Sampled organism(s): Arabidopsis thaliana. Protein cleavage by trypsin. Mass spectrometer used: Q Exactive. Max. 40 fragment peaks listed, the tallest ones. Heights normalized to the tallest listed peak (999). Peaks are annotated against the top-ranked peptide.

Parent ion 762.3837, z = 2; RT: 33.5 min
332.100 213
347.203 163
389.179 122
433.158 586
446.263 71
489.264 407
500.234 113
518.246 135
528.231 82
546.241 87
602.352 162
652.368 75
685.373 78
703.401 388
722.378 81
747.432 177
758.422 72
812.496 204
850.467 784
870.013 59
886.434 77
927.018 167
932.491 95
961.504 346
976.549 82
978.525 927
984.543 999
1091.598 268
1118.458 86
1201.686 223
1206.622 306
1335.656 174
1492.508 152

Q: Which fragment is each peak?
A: 489.264 y5+, 602.352 y6+, 703.401 y7+, 850.467 y8+, 978.525 y9+, 1091.598 y10+, 1206.622 y11+, 1335.656 y12+, 433.158 b4+, 546.241 b5+, 961.504 y9-NH3+, 528.231 b5-H2O+, 518.246 a5+

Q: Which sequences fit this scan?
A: TSEDIQFTIAAAEK
Confidence: confident, 99%
Next best: none found

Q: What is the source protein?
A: Glutamate-1-semialdehyde 2,1-aminomutase 2, chloroplastic (GSA2, Q42522), residues 454 to 467; the same sequence is also encoded elsewhere (other genes: 2).

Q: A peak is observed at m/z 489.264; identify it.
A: The peak at m/z 489.264 belongs to y5+, i.e. the last 5 residues (AAAEK), charge 1+.

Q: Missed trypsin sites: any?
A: Missed cleavages: none.